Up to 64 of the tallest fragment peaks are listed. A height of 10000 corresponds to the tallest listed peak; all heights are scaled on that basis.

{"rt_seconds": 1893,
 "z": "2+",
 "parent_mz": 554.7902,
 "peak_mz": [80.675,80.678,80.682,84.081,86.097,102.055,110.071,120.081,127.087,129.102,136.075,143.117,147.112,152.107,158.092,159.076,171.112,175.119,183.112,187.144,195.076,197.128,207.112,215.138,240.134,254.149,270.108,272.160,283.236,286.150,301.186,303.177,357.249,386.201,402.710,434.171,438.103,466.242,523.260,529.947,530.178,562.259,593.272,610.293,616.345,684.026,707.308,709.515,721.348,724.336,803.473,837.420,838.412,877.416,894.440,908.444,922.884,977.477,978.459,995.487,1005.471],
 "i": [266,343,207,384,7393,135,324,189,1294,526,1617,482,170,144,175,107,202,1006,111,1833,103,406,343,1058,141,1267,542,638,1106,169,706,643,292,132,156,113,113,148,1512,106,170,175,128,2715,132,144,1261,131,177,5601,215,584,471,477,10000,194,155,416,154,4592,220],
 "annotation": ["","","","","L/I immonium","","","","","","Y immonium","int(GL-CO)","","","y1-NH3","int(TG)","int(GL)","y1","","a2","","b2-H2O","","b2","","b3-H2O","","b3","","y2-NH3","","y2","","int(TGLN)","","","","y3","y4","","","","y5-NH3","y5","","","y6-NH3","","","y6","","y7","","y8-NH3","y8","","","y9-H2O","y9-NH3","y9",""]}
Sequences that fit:
  ITGLNSGYQR (prob. 99%)
Calculated mass: 1107.5673 Da; Cleavages seen: 9 of 9; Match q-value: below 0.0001; Precursor neutral mass: 1107.566 Da

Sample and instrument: The sample was taken from Schistosoma mansoni. Experimental condition: material: esophageal fragment of adult worm; time: adult, 45 days after mouse infection. Digestion of the proteins employed trypsin. Spectrometer: Q Exactive HF.